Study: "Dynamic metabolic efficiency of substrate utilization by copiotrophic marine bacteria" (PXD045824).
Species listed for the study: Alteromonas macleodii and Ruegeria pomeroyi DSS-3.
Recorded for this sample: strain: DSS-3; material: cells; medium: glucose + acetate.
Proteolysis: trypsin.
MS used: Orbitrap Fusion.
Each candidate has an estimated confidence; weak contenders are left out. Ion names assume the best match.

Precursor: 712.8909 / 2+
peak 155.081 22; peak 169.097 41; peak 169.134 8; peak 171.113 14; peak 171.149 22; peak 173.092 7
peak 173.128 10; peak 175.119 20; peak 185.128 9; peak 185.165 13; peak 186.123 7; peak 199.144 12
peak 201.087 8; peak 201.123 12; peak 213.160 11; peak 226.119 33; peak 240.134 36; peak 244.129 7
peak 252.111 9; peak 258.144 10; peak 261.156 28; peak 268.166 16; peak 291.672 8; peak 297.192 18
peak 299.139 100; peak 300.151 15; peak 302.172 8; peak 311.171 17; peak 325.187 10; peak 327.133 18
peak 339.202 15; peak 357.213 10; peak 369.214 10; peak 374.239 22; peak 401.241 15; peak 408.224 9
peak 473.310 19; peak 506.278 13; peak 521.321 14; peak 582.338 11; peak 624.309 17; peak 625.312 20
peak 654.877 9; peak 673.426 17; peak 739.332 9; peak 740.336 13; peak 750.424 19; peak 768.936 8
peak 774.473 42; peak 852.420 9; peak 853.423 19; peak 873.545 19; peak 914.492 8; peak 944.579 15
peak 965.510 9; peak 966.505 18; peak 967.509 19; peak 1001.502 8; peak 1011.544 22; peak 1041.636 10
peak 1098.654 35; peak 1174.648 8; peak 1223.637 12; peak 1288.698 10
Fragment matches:
y(2) 261.156
y(3) 374.239
y(4) 473.310
y(6) 673.426
y(7) 774.473
y(8) 873.545
y(9) 944.579
y(10) 1041.636
y(10)^2 521.321
y(11) 1098.654
b(2) 327.133
y(2)-NH3 244.129
y(3)-NH3 357.213
a(2) 299.139
int. GPA 226.119
int. PAV 268.166
int. TSI 302.172
int. GPAV 325.187
int. PAVT 369.214
int. VTSI 401.241
Top hit: YYGPAVTSIVINK (confidence 99%)
PTMs: none
Precursor error: -2.7 ppm
Matched intensity: 42%
Cleavages seen: 9 of 12
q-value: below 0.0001
Taxon: Ruegeria pomeroyi
Precursor neutral mass: 1423.767 Da
Order not shown by the fragments: S8-I9, N12-K13